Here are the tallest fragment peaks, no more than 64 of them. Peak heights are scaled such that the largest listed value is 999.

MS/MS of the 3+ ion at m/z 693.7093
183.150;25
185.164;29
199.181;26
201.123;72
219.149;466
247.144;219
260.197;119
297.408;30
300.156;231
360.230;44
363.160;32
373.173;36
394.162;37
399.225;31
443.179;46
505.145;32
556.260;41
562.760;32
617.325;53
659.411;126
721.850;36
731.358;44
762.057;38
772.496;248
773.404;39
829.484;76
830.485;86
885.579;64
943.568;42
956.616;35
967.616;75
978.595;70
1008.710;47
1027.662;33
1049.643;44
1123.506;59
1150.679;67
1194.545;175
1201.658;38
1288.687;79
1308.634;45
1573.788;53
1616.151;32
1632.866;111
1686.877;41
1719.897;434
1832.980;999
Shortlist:
  FVLSGDFYTAAILANTIIK + a sodium ion in place of a proton (+21.982 Da) (site open) | highly likely, 90%
From protein: Coatomer subunit beta (SEC26, P41810); Position in protein: 555-573; Organism: Saccharomyces cerevisiae; Measured neutral mass: 2078.106 Da
Labelled peaks:
201.123  internal-LS
219.149  a2
247.144  b2
260.197  y2
360.230  b3
659.411  y6
772.496  y7
885.579  y8
956.616  y9
1027.662  y10
1123.506  b10
1194.545  b11
1632.866  y15
1719.897  y16
1832.980  y17

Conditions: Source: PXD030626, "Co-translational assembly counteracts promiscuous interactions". The material is from Saccharomyces cerevisiae. Sample conditions: material: affinity pull-down eluate. Peptides were generated by digestion with trypsin. Analysis was carried out on Orbitrap Fusion Lumos. Charge deconvolution was applied to those fragments whose charge was readable.